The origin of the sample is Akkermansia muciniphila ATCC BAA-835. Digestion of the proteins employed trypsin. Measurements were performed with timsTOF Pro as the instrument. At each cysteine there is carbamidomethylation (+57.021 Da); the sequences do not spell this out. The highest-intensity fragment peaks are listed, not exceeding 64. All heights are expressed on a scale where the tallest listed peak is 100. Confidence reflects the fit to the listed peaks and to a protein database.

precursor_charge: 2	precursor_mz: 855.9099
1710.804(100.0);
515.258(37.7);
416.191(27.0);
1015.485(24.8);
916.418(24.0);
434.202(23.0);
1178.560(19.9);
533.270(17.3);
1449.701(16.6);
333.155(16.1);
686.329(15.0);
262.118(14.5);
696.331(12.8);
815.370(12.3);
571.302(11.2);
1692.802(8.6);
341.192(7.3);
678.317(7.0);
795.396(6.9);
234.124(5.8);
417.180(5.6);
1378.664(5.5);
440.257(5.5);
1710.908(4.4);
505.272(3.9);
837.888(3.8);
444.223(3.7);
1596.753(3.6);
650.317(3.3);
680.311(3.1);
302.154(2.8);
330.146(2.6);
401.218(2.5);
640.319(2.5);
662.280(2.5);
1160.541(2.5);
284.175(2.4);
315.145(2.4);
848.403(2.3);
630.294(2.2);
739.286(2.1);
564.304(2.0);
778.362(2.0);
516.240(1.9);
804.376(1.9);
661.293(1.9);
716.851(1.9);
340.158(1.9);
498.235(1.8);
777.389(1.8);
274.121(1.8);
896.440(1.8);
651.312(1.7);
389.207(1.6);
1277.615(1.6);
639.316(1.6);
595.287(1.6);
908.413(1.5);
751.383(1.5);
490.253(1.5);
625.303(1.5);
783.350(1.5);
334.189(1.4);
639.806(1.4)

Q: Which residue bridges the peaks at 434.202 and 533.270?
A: Observed difference: 99.068. Matching residue: valine (V). Residue mass: 99.068.

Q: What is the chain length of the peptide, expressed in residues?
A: 15 residues in total.

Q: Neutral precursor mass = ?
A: By the relation M = (m/z − 1.00728) × 2, M is 1709.805 Da.

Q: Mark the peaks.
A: y2 = 284.18, y3 = 341.19, y4 = 440.26, y5 = 571.30, y6 = 686.33, y7 = 815.37, y8 = 916.42, y9 = 1015.49, y10 = 1178.56, y11 = 1277.62, y11^2 = 639.32, y12 = 1378.66, y13 = 1449.70, y14 = 1596.75, b2 = 262.12, b3 = 333.16, b4 = 434.20, b5 = 533.27, b6 = 696.33, b7 = 795.40, b8 = 896.44, y10-18 = 1160.54, b3-18 = 315.15, b4-18 = 416.19, b4-17 = 417.18, b5-18 = 515.26, b5-17 = 516.24, b6-18 = 678.32, b7-18 = 777.39, a2 = 234.12, a5 = 505.27, p = 1710.80

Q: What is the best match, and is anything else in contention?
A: NFATVYVTEN[+0.9840]MVGHK (secure)

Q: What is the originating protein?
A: Small ribosomal subunit protein uS19 (rpsS, B2UMT6), residues 56 to 70.

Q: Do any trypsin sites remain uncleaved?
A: None were missed.